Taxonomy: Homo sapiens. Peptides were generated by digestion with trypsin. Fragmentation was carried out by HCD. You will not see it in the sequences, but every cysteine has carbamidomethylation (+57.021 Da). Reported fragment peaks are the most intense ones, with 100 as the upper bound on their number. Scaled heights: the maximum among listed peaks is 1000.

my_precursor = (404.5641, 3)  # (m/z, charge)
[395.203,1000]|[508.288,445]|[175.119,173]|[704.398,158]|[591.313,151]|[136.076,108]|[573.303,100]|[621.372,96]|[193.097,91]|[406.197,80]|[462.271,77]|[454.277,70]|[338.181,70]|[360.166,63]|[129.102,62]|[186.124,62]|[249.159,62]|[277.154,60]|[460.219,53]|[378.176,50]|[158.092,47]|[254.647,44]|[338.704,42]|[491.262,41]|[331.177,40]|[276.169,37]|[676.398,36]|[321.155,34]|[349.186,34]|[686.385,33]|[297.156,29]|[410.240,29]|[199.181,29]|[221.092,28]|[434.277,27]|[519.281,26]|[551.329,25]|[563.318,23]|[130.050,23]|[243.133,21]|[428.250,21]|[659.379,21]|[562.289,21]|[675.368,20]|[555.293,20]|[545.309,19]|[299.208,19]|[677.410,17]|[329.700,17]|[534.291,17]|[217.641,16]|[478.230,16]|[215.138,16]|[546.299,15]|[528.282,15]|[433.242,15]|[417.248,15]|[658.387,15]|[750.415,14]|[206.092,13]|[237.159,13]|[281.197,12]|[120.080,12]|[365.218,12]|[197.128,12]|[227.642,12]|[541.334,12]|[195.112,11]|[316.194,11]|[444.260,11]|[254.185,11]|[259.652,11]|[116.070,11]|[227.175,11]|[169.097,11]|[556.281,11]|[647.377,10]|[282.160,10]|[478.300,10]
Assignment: GKYLELLGYR
Chance of being right: 99%
Formula: C57H90N14O15; Explained intensity: 79%; Backbone bonds with an ion: 8 of 9; Protein: Protein transport protein Sec31A (SEC31A, O94979); Protein's organism: Homo sapiens; Neutral mass: 1210.670 Da; Order taken from the database: G1-K2
Matched peaks:
ion	m/z
imm Y	136.076
y1-NH3+	158.092
b2-NH3+	169.097
y1+	175.119
b2+	186.124
internal GY-CO	193.097
internal LL-CO	199.181
internal LE-CO	215.138
internal GY	221.092
internal LL	227.175
internal LE	243.133
internal YL-CO	249.159
y4++	254.647
internal YL	277.154
y2-NH3+	321.155
b3-H2O+	331.177
y2+	338.181
b3+	349.186
y3-NH3+	378.176
y3+	395.203
internal YLE	406.197
a4+	434.277
b4-H2O+	444.260
b4+	462.271
y4-NH3+	491.262
y4+	508.288
internal YLEL	519.281
internal KYLE	534.291
a5+	563.318
b5-H2O+	573.303
b5+	591.313
y5+	621.372
a6+	676.398
b6-H2O+	686.385
b6+	704.398
y6+	750.415